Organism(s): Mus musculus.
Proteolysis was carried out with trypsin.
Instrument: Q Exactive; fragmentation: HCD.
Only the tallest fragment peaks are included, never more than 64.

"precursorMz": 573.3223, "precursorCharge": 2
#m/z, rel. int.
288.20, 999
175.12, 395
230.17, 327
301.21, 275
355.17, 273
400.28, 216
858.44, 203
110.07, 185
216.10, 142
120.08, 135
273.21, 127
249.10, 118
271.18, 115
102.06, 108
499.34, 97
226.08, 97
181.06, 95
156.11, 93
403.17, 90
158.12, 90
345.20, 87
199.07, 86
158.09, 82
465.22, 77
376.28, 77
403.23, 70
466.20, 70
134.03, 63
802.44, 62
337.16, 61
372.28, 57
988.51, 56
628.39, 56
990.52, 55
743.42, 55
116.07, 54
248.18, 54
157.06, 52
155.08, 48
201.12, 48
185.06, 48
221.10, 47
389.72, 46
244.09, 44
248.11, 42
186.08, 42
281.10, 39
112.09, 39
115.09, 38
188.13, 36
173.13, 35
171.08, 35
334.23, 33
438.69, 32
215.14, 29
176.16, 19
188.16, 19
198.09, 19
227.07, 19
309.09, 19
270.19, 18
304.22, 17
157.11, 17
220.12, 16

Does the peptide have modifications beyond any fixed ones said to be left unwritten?
Yes. To be listed: a TMT 6/10/11-plex tag on the N-terminus.

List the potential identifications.
* (tmt)-AVVEDDLR [99%]

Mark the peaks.
175.12: y1 +R, 288.20: y2 +L, 403.23: y3 +D, 301.21: b1 +(tmt)-A, 400.28: b2 +V, 499.34: b3 +V, 628.39: b4 +E, 743.42: b5 +D, 858.44: b6 +D, 157.11: y1-H2O, 158.09: y1-NH3, 270.19: y2-H2O, 271.18: y2-NH3, 273.21: a1, 372.28: a2, 102.06: imm. E, 112.09: imm. R-NH3, 230.17: cleaved tag

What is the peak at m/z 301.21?
You are looking at b1 at m/z 301.21, which corresponds to the first residue (A), charge 1+.